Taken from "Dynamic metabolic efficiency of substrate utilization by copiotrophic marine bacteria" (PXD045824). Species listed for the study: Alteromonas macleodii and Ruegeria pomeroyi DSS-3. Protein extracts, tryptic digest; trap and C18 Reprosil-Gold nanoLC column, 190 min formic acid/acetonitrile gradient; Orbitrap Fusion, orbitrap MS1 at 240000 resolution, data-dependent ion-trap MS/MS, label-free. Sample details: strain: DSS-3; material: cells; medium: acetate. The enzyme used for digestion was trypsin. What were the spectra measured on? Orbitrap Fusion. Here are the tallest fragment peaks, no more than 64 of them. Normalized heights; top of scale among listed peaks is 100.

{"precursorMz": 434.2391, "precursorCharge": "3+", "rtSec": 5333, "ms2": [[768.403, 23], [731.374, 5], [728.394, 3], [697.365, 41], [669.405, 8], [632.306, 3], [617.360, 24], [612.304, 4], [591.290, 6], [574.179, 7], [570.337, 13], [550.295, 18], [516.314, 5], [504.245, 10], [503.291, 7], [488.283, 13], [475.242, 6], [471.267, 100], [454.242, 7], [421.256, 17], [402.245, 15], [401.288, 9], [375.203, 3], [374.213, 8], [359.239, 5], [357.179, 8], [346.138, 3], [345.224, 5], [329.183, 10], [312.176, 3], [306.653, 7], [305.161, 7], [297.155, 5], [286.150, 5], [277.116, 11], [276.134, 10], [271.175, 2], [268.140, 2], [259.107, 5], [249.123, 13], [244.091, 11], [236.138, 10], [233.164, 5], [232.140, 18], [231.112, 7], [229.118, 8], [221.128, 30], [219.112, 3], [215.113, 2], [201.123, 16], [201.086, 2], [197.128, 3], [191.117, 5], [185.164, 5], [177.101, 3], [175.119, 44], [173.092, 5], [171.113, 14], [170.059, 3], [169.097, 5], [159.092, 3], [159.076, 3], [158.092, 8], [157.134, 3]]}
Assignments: 175.119 y1 +R | 374.213 y3 +AQ | 471.267 y4 +P | 236.138 y4(2+) | 570.337 y5 +V | 669.405 y6 +V | 244.091 b3 +AGD | 357.179 b4 +I | 504.245 b5 +F | 632.306 b6 +Q | 731.374 b7 +V | 158.092 y1-NH3 | 286.150 y2-NH3 | 454.242 y4-NH3 | 329.183 a4 | 297.155 PAQ internal | 375.203 FQV internal
Best match: AGDIFQVVPAQR
Match confidence: 99%
Runners-up: nothing close
Precursor error: +1.5 ppm
Share of listed intensity explained: 38%
Backbone bonds with an ion: 8 of 11
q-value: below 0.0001
Source protein: Anthranilate synthase component 1 (trpE, Q5LRI2)
Protein positions: 246-257